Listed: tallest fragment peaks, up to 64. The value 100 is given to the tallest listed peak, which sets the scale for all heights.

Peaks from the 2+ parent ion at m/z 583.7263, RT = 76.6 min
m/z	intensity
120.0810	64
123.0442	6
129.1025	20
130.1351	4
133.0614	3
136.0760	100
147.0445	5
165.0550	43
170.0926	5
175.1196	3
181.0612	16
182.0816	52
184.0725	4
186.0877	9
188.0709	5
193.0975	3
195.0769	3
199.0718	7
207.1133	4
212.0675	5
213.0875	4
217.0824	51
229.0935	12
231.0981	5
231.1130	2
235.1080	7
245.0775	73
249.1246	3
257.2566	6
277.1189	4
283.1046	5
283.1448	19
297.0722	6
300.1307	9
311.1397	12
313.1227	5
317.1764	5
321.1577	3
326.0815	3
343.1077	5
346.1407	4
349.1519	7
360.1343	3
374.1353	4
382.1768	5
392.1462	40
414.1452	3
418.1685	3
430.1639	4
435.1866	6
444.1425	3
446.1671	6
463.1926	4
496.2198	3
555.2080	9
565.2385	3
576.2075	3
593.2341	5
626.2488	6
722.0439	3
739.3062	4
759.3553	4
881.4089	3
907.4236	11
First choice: DEFYANNMY
Conf.: 99%
Chemical formula: C52H67N11O18S; Precursor mass error: -0.5 ppm; Explained intensity: 68%; Bond coverage: 6 of 8; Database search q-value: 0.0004; Species: Homo sapiens; Measured neutral mass: 1165.438 Da; Residues whose order the peaks leave open: D1-E2
Interpreted peaks: imm F at 120.0810, imm Y at 136.0760, y1 at 182.0816, internal AN at 186.0877, internal YA-CO at 207.1133, a2 at 217.0824, internal NN at 229.0935, internal YA at 235.1080, b2 at 245.0775, internal EF-CO at 249.1246, internal EF at 277.1189, internal FY-CO at 283.1448, internal ANN at 300.1307, internal FY at 311.1397, y2 at 313.1227, internal YAN at 349.1519, internal NNM at 360.1343, b3-H2O at 374.1353, internal FYA at 382.1768, b3 at 392.1462, internal YANN at 463.1926, internal FYAN at 496.2198, b4 at 555.2080, b5 at 626.2488

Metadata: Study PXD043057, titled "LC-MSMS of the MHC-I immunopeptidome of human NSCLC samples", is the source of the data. The sample originates from Homo sapiens. Sample conditions: material: lung tumor tissue; clinical group: non-small cell lung carcinoma; extract: MHC class I immunoprecipitation (W6/32), eluted peptides. Which protease was used? None; the peptides were measured undigested. The peptides were measured on orbitrap.